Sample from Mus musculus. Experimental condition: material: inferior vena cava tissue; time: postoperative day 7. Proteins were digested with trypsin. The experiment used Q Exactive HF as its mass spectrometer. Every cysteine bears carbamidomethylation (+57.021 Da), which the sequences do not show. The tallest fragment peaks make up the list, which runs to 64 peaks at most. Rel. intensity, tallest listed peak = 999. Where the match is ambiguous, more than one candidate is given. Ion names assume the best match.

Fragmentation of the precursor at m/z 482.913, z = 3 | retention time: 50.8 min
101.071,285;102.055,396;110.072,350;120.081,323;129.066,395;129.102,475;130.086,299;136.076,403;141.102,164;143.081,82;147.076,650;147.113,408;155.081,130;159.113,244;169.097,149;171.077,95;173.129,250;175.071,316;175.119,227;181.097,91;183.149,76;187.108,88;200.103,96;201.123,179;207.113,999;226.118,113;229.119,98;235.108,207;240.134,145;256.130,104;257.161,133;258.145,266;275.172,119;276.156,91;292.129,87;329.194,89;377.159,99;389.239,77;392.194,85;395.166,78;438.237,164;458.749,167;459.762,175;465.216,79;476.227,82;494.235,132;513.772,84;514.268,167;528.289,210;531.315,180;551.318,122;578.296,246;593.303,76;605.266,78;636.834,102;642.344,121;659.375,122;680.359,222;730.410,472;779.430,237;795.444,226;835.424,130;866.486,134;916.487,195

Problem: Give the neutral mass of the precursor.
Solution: Neutral mass = 3 × (m/z − 1.00728) = 1445.717 Da.

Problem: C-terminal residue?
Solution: K, lysine.

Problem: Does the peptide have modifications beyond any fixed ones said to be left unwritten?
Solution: The answer is no.

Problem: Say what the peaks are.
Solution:
y(1) 147.113
y(2) 275.172
y(3) 438.237
y(4) 551.318
y(5) 680.359
y(6) 779.430
y(7) 916.487
y(7)(2+) 458.749
y(10)(2+) 636.834
b(2) 175.071
y(1)-H2O 129.102
y(1)-NH3 130.086
y(2)-H2O 257.161
y(2)-NH3 258.145
y(8)-H2O(2+) 513.772
y(8)-NH3(2+) 514.268
y(9)-H2O(2+) 578.296
b(3)-H2O 256.130
a(2) 147.076
internal EQH-H2O 377.159
internal EQH 395.166
internal VEQH 494.235
Imm-Q 101.071
Imm-E 102.055
Imm-H 110.072
Imm-Y 136.076

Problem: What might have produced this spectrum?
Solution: SSVEQHVELYQK, confident